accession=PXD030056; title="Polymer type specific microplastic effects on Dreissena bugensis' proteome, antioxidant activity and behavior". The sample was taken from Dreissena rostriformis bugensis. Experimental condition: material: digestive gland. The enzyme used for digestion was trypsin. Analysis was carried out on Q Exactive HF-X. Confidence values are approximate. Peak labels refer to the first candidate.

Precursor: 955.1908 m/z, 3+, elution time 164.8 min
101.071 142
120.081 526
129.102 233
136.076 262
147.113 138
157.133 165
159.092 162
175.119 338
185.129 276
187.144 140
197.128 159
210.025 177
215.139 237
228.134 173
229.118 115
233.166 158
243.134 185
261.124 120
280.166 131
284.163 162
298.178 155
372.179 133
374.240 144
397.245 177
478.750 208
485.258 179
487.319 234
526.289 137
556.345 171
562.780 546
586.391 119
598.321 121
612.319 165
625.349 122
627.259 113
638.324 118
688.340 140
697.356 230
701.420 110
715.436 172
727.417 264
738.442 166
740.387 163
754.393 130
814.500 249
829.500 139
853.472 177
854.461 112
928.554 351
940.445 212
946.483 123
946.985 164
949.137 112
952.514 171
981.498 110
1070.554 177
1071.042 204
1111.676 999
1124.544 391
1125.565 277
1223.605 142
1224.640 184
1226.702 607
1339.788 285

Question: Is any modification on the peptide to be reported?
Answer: No reportable modification.

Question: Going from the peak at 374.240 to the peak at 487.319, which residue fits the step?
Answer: The match is leucine or isoleucine (L/I): gap 113.079, residue mass 113.084.

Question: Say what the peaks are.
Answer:
y1 147.113
y3 374.240
y4 487.319
y6 715.436
y7 814.500
y10 1111.676
y10++ 556.345
y11 1226.702
y12 1339.788
b2 185.129
b6++ 298.178
b9 952.514
b11 1124.544
b11++ 562.780
b12 1223.605
b12++ 612.319
y1-H2O 129.102
b14-H2O++ 697.356
b15-NH3++ 754.393
a2 157.133
int TL-CO 187.144
int TL-H2O 197.128
int TL 215.139
int VQ 228.134
int LD 229.118
int EL 243.134
int PSIV 397.245
int PDELGD 627.259
Q immonium 101.071

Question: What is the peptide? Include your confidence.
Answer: IAANKPDELGDVSTLLDPSIVDILVQK
Conf.: confident, 99%

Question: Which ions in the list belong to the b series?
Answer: b2, b6, b9, b11 and b12.